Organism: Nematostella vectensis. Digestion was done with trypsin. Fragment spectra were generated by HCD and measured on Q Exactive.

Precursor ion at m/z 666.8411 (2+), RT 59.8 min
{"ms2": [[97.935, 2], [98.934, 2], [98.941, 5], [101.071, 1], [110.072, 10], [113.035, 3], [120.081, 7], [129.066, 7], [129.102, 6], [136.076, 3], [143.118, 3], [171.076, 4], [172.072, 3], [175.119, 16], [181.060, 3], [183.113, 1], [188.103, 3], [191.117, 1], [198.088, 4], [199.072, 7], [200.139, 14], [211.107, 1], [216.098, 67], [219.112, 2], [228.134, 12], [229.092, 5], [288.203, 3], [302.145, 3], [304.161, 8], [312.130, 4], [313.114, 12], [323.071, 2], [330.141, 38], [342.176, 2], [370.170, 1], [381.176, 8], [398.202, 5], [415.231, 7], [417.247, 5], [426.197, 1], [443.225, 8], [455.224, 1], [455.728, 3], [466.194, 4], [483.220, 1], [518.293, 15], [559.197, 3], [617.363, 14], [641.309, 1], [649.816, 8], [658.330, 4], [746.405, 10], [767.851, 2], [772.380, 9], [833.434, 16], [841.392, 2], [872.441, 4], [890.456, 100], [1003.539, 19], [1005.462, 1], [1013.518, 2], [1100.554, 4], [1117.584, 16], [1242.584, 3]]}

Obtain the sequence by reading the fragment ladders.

The precursor's neutral mass is 1331.668 Da, given m/z 666.8411 and charge 2+.

y ions read from the C-terminal end; the starting point is water plus a proton (19.018):
y1 175.119: +156.101 = R
y2 304.161: +129.042 = E
y3 417.247: +113.086 = L/I
y4 518.293: +101.046 = T
y5 617.363: +99.070 = V
y6 746.405: +129.042 = E
y7 833.434: +87.029 = S
y8 890.456: +57.022 = G
y9 1003.539: +113.083 = L/I
y10 1117.584: +114.045 = N
Going from the last y ion to the whole peptide (MH+): 215.09 = possibly N + T, or Q + S (order not shown)

Series: b; read from: N-terminus; start: a proton (1.007):
b2 216.098: +215.091 = possibly N + T, or Q + S (order not shown)
b3 330.141: +114.043 = N
b4 443.225: +113.084 = L/I

Together the steps give [215.091 Da]NLGSEVTLER, with each open stretch written as its mass. L stands for leucine or isoleucine, which have the same mass.

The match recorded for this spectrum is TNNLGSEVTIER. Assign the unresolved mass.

TN weighs 215.091, for the gap of 215.091.
Total: 1331.668 Da calculated, 1331.668 Da from the precursor.

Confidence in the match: confident
Explained peaks:
m/z 175.12: y1
m/z 188.10: a2
m/z 198.09: b2-H2O
m/z 199.07: b2-NH3
m/z 200.14: internal-NL-CO
m/z 216.10: b2
m/z 228.13: internal-NL
m/z 229.09: internal-NN
m/z 302.15: a3
m/z 304.16: y2
m/z 312.13: b3-H2O
m/z 313.11: b3-NH3
m/z 330.14: b3
m/z 342.18: internal-NNL
m/z 415.23: a4
m/z 417.25: y3
m/z 426.20: b4-NH3
m/z 443.23: b4
m/z 483.22: b5-NH3
m/z 518.29: y4
m/z 617.36: y5
m/z 658.33: precursor-NH3^2
m/z 746.41: y6
m/z 833.43: y7
m/z 872.44: y8-H2O
m/z 890.46: y8
m/z 1003.54: y9
m/z 1100.55: y10-NH3
m/z 1117.58: y10